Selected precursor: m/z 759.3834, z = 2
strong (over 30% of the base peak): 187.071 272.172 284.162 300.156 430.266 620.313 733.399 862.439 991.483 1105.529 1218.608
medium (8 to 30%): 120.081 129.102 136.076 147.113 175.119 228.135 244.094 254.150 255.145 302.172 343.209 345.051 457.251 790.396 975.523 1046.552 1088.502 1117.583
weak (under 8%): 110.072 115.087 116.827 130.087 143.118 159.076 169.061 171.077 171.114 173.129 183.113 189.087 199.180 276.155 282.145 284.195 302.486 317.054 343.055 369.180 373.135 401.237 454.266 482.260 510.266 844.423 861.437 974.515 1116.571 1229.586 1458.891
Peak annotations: [(136.076, "Y immonium"), (143.118, "GI-CO internal"), (159.076, "a2"), (169.061, "b2-H2O"), (171.114, "GI internal"), (175.119, "y1"), (187.071, "b2"), (228.135, "LN internal"), (244.094, "NE internal"), (255.145, "y2-NH3"), (272.172, "y2"), (282.145, "b3-H2O"), (284.195, "GIL internal"), (300.156, "b3"), (343.209, "y3"), (373.135, "NEE internal"), (457.251, "y4"), (620.313, "y5"), (733.399, "y6"), (844.423, "y7-H2O"), (862.439, "y7"), (991.483, "y8"), (1088.502, "y9-NH3"), (1105.529, "y9"), (1218.608, "y10")]
Putative peptide: EGILNEELYNAPR
Assignment confidence: secure, 99%
Explained intensity: 65%
Bond coverage: 11 of 12
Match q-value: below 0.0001
Order not shown by the fragments: E1-G2
Looks chimeric with: STLVAALAGSTDPSVK (2+, m/z 758.92): y1 147.113, b2 189.087, b3 302.172, b4 401.237, y4 430.266, y8 790.396, y10 974.515

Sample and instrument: Biological source: Microbacterium sp. Sample conditions: strain: HG3. Proteins were digested with trypsin. MS/MS acquired on Q Exactive HF.